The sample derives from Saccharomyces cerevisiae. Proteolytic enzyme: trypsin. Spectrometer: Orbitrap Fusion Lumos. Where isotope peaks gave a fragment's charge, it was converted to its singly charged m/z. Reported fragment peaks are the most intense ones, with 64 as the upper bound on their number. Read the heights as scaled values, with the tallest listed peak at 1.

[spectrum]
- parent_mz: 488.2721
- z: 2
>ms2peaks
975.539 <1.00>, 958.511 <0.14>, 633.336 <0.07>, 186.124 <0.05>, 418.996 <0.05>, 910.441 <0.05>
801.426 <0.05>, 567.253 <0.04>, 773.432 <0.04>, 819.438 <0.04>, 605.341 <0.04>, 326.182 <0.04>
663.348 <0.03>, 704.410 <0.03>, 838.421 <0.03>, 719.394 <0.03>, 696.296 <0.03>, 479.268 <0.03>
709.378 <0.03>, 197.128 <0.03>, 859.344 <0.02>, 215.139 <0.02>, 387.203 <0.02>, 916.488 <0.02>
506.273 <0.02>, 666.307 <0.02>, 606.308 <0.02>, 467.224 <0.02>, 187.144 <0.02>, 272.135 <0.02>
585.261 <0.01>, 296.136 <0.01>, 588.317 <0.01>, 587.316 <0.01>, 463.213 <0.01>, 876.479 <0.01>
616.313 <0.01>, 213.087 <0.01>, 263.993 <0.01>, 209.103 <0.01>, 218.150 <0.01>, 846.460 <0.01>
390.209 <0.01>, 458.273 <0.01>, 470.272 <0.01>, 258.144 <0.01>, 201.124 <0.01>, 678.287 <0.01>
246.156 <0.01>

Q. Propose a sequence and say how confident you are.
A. RDVVYPAR - 0.99

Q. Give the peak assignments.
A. 246.16 [y2] | 506.27 [y4] | 605.34 [y5] | 704.41 [y6] | 819.44 [y7] | 272.14 [b2] | 470.27 [b4] | 633.34 [b5] | 801.43 [b7] | 326.18 [y3-NH3] | 588.32 [y5-NH3] | 616.31 [b5-NH3] | 773.43 [a7] | 479.27 [parent-H2O 2+] | 975.54 [parent]